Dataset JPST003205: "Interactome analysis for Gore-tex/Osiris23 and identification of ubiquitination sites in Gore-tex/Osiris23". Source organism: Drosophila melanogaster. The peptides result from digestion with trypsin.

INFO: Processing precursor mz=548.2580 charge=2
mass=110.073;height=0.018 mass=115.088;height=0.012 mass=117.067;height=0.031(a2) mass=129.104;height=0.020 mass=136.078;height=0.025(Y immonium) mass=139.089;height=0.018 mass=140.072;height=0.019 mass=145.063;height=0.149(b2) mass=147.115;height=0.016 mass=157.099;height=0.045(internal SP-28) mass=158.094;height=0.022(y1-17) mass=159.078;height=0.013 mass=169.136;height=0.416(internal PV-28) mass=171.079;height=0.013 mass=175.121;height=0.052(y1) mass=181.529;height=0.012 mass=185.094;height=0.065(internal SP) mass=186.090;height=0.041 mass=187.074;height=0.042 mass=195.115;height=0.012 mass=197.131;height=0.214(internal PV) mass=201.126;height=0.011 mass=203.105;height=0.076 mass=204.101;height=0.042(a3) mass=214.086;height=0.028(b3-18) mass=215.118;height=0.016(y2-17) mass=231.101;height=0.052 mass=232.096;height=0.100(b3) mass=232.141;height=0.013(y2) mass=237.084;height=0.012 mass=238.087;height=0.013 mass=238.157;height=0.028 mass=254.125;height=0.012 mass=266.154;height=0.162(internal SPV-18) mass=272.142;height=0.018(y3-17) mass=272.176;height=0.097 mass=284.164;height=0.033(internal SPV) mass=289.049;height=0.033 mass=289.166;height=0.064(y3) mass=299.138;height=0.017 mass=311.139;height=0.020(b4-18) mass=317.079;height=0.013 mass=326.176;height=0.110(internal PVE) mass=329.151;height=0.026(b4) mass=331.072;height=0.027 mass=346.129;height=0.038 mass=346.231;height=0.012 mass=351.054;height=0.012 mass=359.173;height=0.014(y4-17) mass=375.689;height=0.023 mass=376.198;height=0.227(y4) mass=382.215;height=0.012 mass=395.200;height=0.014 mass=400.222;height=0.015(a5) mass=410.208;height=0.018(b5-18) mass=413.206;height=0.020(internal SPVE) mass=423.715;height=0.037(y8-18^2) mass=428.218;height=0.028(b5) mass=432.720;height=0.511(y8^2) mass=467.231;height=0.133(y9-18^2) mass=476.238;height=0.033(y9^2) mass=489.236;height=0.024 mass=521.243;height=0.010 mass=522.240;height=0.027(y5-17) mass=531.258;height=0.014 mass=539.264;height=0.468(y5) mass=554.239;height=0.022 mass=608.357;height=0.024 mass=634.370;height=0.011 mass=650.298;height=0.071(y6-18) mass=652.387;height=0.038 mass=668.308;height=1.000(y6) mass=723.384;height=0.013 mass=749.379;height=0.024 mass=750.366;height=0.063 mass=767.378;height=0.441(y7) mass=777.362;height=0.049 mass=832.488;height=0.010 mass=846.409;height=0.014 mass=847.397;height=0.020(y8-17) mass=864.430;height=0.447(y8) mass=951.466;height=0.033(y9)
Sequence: SGSPVEYSGGR
Match confidence: 0.99
Calculated monoisotopic mass: 1094.4993 Da; Bonds covered: 9 of 10; Protein: Protein disulfide-isomerase (Pdi, P54399); Stretches of unproven order: S1-G2